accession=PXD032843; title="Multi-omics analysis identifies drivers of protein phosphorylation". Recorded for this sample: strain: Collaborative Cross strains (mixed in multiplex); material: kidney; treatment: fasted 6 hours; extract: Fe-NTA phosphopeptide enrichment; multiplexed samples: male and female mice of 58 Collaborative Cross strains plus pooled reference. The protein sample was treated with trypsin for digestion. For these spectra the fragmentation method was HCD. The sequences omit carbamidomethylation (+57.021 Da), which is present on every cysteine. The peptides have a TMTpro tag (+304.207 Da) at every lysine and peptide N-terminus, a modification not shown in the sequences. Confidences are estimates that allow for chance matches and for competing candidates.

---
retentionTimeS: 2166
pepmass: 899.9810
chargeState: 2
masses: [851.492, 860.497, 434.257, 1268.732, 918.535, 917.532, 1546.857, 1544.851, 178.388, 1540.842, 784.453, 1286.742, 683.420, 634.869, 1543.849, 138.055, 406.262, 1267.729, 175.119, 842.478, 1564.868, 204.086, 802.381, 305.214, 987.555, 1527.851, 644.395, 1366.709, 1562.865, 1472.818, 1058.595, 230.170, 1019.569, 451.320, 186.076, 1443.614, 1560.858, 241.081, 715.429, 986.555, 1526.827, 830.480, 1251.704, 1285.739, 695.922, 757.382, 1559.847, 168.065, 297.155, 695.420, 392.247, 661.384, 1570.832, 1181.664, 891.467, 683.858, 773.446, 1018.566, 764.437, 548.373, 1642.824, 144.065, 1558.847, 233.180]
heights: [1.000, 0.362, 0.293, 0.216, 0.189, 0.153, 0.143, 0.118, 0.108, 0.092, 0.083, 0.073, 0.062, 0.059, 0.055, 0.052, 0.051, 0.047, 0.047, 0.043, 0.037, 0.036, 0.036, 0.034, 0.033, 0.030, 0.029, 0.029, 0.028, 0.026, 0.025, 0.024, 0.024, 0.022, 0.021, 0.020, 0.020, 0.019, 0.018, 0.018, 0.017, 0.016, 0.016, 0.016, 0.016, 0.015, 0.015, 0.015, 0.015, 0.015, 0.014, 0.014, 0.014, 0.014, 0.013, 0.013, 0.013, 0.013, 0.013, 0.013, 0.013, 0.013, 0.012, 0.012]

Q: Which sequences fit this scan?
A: EPLAS(+79.97)PHPAQLVR
Match probability: 99%
Alternative assignments: none close

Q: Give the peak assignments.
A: 175.119: y1+, 297.155: int. PAQ, 305.214: whole tag, 406.262: a1+, 434.257: b1+, 644.395: b3+, 683.420: y6+, 715.429: b4+, 784.453: b5-H3PO4+, 891.467: parent-NH3++, 917.532: y8+, 986.555: y9-H3PO4+, 1018.566: b7-H3PO4+, 1267.729: y12-H3PO4+

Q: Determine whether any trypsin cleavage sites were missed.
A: Missed sites: 0.